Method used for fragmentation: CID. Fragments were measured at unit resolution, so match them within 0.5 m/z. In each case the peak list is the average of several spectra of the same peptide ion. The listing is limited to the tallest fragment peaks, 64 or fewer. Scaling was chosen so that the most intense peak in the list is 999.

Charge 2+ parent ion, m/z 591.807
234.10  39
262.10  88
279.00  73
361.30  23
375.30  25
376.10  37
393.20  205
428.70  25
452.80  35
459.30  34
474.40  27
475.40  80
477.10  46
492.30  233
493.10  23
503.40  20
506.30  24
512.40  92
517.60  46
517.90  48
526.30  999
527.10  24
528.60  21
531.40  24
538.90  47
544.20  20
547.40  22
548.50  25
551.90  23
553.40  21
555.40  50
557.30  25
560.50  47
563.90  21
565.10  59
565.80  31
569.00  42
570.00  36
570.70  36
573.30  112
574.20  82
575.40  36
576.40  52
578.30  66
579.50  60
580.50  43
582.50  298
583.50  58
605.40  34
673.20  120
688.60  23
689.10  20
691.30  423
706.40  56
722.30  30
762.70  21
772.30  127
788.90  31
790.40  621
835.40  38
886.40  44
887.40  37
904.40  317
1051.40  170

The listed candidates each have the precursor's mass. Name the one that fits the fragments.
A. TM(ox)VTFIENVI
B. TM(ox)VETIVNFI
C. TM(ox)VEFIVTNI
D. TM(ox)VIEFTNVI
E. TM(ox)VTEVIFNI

B = TM(ox)VETIVNFI. Matched b and y ions per candidate: 3 for A, 12 for B, 4 for C, 3 for D and 7 for E.

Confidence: firm, 99%
Annotated peaks: 262.10: y2-NH3, 393.20: y3, 477.10: b4, 492.30: y4, 493.10: y4 iso1, 578.30: b5, 582.50: precursor-H2O++, 605.40: y5, 673.20: b6-H2O, 691.30: b6, 706.40: y6, 772.30: b7-H2O, 790.40: b7, 835.40: y7, 886.40: b8-H2O, 904.40: b8, 1051.40: b9